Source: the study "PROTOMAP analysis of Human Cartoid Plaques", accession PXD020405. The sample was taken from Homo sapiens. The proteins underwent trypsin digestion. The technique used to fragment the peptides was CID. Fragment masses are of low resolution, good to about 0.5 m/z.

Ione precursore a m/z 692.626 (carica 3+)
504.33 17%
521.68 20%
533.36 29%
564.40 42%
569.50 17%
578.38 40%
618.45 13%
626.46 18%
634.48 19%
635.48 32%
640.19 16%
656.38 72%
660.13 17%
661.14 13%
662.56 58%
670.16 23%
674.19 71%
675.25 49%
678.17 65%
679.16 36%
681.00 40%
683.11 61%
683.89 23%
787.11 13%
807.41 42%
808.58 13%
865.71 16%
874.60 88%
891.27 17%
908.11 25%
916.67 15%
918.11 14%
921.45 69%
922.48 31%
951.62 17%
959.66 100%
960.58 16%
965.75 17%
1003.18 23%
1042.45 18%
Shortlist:
- ASGLGDHC(cam)EDINEC(pam)LEDK - probable
Modifications: carbamidomethylation on C8 and propionamide on C14; Calculated monoisotopic mass: 2074.8572 Da; Explained intensity: 56%; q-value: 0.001; Protein match: Latent-transforming growth factor beta-binding protein 1 (LTBP1, Q14766); Taxon: Homo sapiens; Order not shown by the fragments: G3-L4, D6-D10, L15-E16
Ion assignments: 504.33 (y4) | 678.17 (y5) | 807.41 (y6) | 921.45 (y7) | 564.40 (y13^3+) | 874.60 (y14^2+) | 959.66 (y16^2+) | 1003.18 (y17^2+) | 1042.45 (b10) | 521.68 (b10^2+) | 578.38 (b11^2+) | 635.48 (b12^2+) | 787.11 (b14^2+) | 908.11 (b16^2+) | 965.75 (b17^2+) | 569.50 (b11-H2O^2+) | 626.46 (b12-H2O^2+) | 640.19 (y10^2+ or y16^3+) | 679.16 (y5 M+1) | 808.58 (y6 M+1) | 922.48 (y7 M+1)